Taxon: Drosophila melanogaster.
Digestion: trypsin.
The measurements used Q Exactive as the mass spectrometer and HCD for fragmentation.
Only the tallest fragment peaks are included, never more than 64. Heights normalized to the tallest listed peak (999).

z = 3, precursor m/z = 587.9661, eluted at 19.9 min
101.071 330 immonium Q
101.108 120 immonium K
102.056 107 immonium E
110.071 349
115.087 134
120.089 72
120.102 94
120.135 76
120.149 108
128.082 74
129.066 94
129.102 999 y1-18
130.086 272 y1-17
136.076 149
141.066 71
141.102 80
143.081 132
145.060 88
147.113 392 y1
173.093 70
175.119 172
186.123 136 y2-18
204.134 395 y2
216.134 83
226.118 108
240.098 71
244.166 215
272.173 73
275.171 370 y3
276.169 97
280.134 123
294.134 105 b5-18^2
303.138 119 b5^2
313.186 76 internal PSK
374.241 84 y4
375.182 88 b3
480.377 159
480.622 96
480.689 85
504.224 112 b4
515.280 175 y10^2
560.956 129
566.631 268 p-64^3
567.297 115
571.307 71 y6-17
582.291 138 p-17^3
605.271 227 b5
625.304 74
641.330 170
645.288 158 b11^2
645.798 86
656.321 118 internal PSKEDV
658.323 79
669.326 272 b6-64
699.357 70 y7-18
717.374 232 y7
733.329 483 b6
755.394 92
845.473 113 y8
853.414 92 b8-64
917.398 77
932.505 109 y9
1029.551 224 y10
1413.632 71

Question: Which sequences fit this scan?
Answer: RAM[Oxidation]ETQPSKEDVVAGK
Est. probability: 99%

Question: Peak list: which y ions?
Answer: y1, y2, y3, y4, y7, y8, y9 and y10.